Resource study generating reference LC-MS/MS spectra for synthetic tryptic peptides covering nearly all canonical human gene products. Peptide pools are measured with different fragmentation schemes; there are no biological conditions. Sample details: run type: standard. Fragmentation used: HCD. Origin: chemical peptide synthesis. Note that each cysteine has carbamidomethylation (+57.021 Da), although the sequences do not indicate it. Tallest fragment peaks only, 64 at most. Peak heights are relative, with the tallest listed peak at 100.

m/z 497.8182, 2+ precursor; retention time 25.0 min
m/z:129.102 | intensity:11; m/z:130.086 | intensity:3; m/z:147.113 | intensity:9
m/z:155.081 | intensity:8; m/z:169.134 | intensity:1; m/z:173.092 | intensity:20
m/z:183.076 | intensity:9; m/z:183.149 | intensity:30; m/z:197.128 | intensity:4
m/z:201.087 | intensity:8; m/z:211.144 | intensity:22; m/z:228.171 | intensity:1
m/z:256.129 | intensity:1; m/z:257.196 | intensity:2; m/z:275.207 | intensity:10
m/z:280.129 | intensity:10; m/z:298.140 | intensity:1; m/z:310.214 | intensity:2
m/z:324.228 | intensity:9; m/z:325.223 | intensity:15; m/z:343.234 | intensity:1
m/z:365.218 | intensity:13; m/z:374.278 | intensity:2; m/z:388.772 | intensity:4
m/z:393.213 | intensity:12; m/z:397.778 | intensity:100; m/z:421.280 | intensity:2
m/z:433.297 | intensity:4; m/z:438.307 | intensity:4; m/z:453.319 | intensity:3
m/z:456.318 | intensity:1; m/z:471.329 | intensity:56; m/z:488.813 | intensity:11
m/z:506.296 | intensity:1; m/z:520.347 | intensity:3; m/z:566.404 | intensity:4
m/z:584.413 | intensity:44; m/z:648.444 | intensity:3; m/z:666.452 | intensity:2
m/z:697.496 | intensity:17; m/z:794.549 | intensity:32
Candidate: EAPILPVKK
Probability: 0.99
Monoisotopic mass: 993.6223 Da | Intensity explained: 93% | Backbone bonds with an ion: 8 of 8 | Residues the ladder does not order: none
Annotation: 129.102 [y1-H2O] | 130.086 [y1-NH3] | 147.113 [y1] | 169.134 [int(PV-CO)] | 173.092 [a2] | 183.076 [b2-H2O] | 183.149 [int(PI-CO)] | 197.128 [int(PV)] | 201.087 [b2] | 211.144 [int(PI)] | 228.171 [int(VK)] | 257.196 [y2-H2O] | 275.207 [y2] | 280.129 [b3-H2O] | 298.140 [b3] | 310.214 [int(LPV)] | 324.228 [int(PIL)] | 325.223 [int(PVK)] | 374.278 [y3] | 393.213 [b4-H2O] | 397.778 [y7^2] | 421.280 [int(PILP)] | 433.297 [y8^2] | 438.307 [int(LPVK)] | 453.319 [y4-H2O] | 471.329 [y4] | 488.813 [p-H2O^2] | 506.296 [b5-H2O] | 520.347 [int(PILPV)] | 584.413 [y5] | 648.444 [int(PILPVK)] | 697.496 [y6] | 794.549 [y7]